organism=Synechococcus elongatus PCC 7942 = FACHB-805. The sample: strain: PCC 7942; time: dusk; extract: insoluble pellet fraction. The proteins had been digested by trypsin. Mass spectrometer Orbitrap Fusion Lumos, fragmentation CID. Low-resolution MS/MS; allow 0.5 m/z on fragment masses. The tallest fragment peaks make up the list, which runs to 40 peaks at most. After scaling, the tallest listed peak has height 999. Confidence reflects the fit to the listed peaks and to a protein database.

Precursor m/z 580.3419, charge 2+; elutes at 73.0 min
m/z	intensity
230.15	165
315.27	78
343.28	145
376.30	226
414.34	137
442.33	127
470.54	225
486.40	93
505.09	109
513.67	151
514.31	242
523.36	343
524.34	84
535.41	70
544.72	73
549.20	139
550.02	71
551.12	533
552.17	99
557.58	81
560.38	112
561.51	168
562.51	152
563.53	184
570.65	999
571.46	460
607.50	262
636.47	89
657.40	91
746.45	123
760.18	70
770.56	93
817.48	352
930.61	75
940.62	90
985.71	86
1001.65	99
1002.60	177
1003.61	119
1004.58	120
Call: (tmt)-IAWGLSAGR (very high)
Mods: a TMT 6/10/11-plex tag on the N-terminus
Share of listed intensity explained: 17%
Bonds covered: 6 of 8
Protein's organism: Synechococcus elongatus
Order not shown by the fragments: S6-G8
Marked peaks:
  315.27 a1
  343.28 b1
  414.34 b2
  560.38 y6
  657.40 b4
  746.45 y7
  770.56 b5
  817.48 y8
  985.71 b8